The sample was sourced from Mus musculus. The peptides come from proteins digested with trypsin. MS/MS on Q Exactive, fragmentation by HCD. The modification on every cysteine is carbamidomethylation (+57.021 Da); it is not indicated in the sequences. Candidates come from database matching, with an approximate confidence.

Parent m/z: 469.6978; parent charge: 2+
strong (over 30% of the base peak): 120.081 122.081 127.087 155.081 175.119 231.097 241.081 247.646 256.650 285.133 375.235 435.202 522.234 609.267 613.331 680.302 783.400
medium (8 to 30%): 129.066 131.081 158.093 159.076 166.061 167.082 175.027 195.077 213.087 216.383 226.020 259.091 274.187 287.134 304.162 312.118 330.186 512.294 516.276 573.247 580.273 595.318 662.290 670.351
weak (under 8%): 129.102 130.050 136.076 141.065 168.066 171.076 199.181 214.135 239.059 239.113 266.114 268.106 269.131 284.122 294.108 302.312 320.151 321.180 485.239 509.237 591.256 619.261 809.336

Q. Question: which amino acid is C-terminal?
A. R, arginine.

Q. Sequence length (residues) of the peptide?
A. The peptide is 8 residues long.

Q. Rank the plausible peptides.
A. EEASSMER
P(correct): 0.99

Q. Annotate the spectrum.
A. y_1-NH3 = 158.093; y_1 = 175.119; a_2 = 231.097; b_2-H2O = 241.081; b_2 = 259.091; y_2-NH3 = 287.134; y_2 = 304.162; b_3-H2O = 312.118; y_3 = 435.202; y_4 = 522.234; y_5-H2O = 591.256; y_5 = 609.267; y_6-H2O = 662.290; y_6 = 680.302

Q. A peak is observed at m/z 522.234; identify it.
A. Ion y_4 is the peak at m/z 522.234: the last 4 residues (SMER), charge 1+.